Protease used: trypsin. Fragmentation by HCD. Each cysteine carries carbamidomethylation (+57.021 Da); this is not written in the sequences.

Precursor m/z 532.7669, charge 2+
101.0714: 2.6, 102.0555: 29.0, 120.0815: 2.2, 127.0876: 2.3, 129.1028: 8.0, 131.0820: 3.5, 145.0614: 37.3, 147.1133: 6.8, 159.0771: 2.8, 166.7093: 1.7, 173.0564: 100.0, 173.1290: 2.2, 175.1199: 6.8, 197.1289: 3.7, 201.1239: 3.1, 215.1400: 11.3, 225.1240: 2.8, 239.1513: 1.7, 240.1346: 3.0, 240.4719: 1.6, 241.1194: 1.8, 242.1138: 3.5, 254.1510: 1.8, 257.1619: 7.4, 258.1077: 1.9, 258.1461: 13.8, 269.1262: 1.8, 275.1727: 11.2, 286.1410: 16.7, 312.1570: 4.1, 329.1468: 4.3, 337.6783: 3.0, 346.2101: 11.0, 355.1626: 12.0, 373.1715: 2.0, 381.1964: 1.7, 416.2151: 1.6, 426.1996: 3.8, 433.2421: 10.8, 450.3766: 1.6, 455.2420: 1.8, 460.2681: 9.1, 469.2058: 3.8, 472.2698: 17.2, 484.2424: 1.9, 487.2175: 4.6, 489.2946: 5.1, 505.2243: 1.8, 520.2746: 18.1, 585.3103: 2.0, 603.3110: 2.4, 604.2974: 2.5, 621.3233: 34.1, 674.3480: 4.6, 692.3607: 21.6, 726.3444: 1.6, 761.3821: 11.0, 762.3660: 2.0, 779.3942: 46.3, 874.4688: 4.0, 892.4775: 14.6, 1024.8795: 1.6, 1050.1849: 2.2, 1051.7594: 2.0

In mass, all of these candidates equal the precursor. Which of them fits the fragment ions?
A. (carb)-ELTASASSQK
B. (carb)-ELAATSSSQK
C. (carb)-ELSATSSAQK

Candidate C.

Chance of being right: 99%
Explained peaks: 101.0714 = imm Q | 102.0555 = imm E | 129.1028 = y1-18 | 131.0820 = int SA-28 | 145.0614 = a1 | 147.1133 = y1 | 159.0771 = int SA | 173.0564 = b1 | 173.1290 = int LS-28 | 201.1239 = int LS | 257.1619 = y2-18 | 258.1461 = a2 | 275.1727 = y2 | 286.1410 = b2 | 337.6783 = y7-18^2 | 346.2101 = y3 | 355.1626 = b3-18 | 373.1715 = b3 | 381.1964 = y8-18^2 | 416.2151 = y4-17 | 426.1996 = b4-18 | 433.2421 = y4 | 520.2746 = y5 | 603.3110 = y6-18 | 604.2974 = y6-17 | 621.3233 = y6 | 674.3480 = y7-18 | 692.3607 = y7 | 761.3821 = y8-18 | 762.3660 = y8-17 | 779.3942 = y8 | 874.4688 = y9-18 | 892.4775 = y9